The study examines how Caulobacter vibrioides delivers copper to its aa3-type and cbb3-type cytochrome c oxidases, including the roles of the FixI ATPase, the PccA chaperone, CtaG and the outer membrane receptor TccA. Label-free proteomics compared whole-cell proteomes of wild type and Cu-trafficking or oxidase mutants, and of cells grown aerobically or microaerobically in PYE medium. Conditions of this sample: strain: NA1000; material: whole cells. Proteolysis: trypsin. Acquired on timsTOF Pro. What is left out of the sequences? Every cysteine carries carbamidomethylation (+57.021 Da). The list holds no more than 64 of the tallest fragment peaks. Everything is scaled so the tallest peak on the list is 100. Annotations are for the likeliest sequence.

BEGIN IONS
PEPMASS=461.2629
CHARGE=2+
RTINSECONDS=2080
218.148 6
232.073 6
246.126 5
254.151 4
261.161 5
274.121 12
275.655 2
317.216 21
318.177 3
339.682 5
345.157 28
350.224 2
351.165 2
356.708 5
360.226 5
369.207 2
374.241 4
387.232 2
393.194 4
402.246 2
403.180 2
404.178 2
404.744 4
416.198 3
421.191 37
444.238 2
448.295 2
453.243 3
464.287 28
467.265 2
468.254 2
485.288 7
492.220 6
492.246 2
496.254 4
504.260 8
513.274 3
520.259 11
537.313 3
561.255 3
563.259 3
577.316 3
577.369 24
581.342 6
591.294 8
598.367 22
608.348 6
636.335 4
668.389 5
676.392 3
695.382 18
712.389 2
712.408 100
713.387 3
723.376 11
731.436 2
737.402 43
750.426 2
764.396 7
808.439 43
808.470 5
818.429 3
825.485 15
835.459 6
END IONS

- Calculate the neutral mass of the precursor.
  From (m/z − 1.00728) × 2 we get 920.511 Da.

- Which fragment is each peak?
  y2 = 218.148; y3 = 317.216; y4 = 464.287; y5 = 577.369; y6 = 737.402; y6++ = 369.207; y7 = 808.439; b3 = 345.157; LFV internal = 360.226; CLF internal = 421.191; CLFV internal = 520.259

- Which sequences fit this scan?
  LACLFVAK - 99%

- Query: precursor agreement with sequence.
  Taking 461.2650 as the calculated m/z, the error equals -4.5 ppm.